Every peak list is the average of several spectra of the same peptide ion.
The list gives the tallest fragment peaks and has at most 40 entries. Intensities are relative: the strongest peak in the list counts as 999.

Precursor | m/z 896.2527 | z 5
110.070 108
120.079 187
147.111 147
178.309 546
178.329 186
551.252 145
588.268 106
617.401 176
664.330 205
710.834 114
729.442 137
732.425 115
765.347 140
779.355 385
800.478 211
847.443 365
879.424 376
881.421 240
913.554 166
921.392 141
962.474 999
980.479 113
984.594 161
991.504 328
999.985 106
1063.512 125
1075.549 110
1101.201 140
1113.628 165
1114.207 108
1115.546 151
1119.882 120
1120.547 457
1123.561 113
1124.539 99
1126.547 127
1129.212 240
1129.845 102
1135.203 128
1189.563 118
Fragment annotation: [(147.111, "y1 +K"), (617.401, "y5"), (732.425, "y6 +D"), (847.443, "y7 +N[Deamidated]"), (962.474, "y8 +D"), (1075.549, "y9 +L"), (1119.882, "y30^3+"), (551.252, "b5"), (664.330, "b6 +I"), (779.355, "b7 +D"), (991.504, "b9 +VL"), (1120.547, "b10 +E"), (710.834, "b13^2+ +GNE"), (1101.201, "b30^3+"), (110.070, "immonium H"), (120.079, "immonium F")]
ID: LGEHNIDVLEGNEQFINAAKIITHPNFN[Deamidated]GNTLDN[Deamidated]DIMLIK - uncertain or LGEHNIDVLEGNEQFIN[Deamidated]AAKIITHPNFNGNTLDN[Deamidated]DIMLIK - outside chance or LGEHNIDVLEGNEQFINAAKIITHPN[Deamidated]FNGNTLDN[Deamidated]DIMLIK - outside chance or LGEHNIDVLEGNEQFINAAKIITHPNFNGN[Deamidated]TLDN[Deamidated]DIMLIK - outside chance
Positional isomers that this scan does not fully resolve.

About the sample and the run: The sample analysed here came from Escherichia coli. Peptide fragmentation: HCD.